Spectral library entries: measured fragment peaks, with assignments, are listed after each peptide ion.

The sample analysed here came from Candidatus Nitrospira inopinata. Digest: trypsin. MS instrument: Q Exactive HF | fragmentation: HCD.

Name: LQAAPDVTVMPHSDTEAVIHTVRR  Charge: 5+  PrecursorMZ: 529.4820
201.1239,23 internal VT
203.1218,10
213.0876,23 internal PD
225.1240,7 b2-NH3
235.1196,26 internal PH
242.1506,33 b2
271.1409,6 internal QAA
288.2038,21
312.1560,8 internal PDV
313.1879,36 b3
356.2300,6 a4
367.1989,8 b4-NH3
384.2252,41 b4
476.2981,8 y8++
501.6006,17
507.6043,68 y13+++
510.9324,13
533.9518,17
539.9552,63 y14+++
561.2928,7
561.5427,7
577.9653,5
583.6353,15 y15+++
591.3429,20 y10++
596.3052,24 b6
645.3694,5
648.8563,13 y11++
650.3402,7 y17+++
683.3660,10 y18+++
692.3724,73 y12++
695.3741,8 b7
701.8534,6
752.3929,6 y13-NH3++
760.9022,32 y13++
770.3815,19
773.4286,6
800.4231,6 y14-H2O++
800.9203,10 y14-NH3++
809.4284,100 y14++
874.9487,21 y15++
Probability: 99%